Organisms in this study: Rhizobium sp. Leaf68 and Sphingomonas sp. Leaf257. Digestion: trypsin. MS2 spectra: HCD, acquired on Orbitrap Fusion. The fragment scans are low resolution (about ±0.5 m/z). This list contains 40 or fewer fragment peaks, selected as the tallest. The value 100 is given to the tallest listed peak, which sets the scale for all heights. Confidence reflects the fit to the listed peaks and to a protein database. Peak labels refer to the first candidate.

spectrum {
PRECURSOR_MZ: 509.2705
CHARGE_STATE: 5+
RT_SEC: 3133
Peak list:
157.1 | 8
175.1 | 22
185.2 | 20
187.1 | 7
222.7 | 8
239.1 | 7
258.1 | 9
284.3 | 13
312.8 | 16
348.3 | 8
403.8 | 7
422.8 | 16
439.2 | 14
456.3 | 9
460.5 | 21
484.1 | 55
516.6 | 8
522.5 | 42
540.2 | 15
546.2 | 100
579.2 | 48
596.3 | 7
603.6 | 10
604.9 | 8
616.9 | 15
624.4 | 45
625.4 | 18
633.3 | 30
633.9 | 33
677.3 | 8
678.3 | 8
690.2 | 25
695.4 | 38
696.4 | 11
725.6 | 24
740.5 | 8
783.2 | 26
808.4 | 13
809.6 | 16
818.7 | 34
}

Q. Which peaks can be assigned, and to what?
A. y1-H2O+ 157.1, y1+ 175.1, y3++ 222.7, b2+ 239.1, b5++ 284.3, b6++ 312.8, b7++ 348.3, b4+ 439.2, y11+++ 460.5, y12+++ 484.1, y13+++ 522.5, y14+++ 546.2, y15+++ 579.2, a6+ 596.3, y9++ 604.9, y16+++ 616.9, b6+ 624.4, b6+ 13C 625.4, y10++ 633.3, b7-H2O+ 677.3, b7-NH3+ 678.3, y11++ 690.2, b7+ 695.4, b7+ 13C 696.4, y12++ 725.6, y13++ 783.2, b8+ 808.4, y14-H2O++ 809.6, y14++ 818.7

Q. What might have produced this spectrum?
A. HTAEQGALVADALGHNVREEIRR
Estimated confidence: almost certain
Lower-ranked matches: none